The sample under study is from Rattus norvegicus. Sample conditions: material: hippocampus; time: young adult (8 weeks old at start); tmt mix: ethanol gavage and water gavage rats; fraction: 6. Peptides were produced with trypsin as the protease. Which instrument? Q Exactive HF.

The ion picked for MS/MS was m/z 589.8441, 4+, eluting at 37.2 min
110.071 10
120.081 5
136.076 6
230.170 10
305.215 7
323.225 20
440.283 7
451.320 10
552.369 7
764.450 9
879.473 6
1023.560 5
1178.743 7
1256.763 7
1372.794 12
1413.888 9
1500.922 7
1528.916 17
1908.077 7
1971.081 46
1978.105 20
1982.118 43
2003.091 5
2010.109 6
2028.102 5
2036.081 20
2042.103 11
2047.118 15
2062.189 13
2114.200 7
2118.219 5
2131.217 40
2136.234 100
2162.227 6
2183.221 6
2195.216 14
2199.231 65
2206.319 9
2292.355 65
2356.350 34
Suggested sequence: [TMTpro]-K[TMTpro]K[TMTpro]EDDM[Oxidation]ETK[TMTpro] [0.90]
Modifications: a TMTpro tag on the N-terminus, a TMTpro tag on K1, a TMTpro tag on K2, oxidation on M6 and a TMTpro tag on K9; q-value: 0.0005
Annotated peaks:
cleaved tag 305.215
y1 451.320
y2 552.369
y4-CH4SO 764.450
y5-CH4SO 879.473
b4 1413.888
a5 1500.922
b5 1528.916
precursor 2356.350